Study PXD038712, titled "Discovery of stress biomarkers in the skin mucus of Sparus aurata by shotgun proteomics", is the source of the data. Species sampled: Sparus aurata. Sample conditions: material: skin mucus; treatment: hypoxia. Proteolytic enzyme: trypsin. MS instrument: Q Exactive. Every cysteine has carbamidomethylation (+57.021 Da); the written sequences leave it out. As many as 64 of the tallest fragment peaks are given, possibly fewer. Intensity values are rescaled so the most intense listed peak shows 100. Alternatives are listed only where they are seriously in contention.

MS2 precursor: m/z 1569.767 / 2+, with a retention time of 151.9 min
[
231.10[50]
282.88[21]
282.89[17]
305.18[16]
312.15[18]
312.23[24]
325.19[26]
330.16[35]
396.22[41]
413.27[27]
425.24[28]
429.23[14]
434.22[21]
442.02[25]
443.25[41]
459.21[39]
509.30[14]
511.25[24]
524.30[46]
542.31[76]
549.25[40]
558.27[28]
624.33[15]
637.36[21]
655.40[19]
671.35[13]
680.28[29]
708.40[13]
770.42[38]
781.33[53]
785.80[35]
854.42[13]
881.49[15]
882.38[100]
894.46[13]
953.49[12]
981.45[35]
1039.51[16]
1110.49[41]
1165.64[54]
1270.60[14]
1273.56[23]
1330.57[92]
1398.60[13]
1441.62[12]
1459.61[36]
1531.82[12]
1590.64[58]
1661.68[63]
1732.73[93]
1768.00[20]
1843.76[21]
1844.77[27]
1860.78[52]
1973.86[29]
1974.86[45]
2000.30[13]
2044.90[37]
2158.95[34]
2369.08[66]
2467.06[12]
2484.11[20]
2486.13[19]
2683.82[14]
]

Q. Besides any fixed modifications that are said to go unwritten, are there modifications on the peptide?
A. No, none to report.

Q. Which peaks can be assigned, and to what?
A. 305.18 [y3], 434.22 [y4], 549.25 [y5], 680.28 [y6], 781.33 [y7], 882.38 [y8], 981.45 [y9], 1110.49 [y10], 1273.56 [y11], 1330.57 [y12], 1459.61 [y13], 1590.64 [y14], 1661.68 [y15], 1732.73 [y16], 1860.78 [y17], 1973.86 [y18], 2044.90 [y19], 2158.95 [y20], 2369.08 [y22], 2484.11 [y23], 312.23 [b3], 413.27 [b4], 542.31 [b5], 655.40 [b6], 770.42 [b7], 1165.64 [b11], 1441.62 [y13-H2O], 1843.76 [y17-NH3], 2467.06 [y23-NH3], 524.30 [b5-H2O], 1531.82 [b15-NH3], 231.10 [int. TE], 312.15 [int. VTE-H2O], 325.19 [int. PIN], 330.16 [int. VTE], 396.22 [int. PINA], 443.25 [int. IVTE], 459.21 [int. TEID], 509.30 [int. PINAL], 637.36 [int. PINALQ], 1844.77 [y17-NH3 isotope], 1974.86 [y18 isotope]

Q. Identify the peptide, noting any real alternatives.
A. VIVTEIDPINALQAAMEGYEVTTMDEASK, probability 99%

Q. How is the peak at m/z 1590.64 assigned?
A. m/z 1590.64, ion y14, the last 14 residues (MEGYEVTTMDEASK), charge 1+.

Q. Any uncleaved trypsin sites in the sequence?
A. It has none.

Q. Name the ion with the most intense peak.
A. m/z 882.38 is y8: the last 8 residues (TTMDEASK), charge 1+.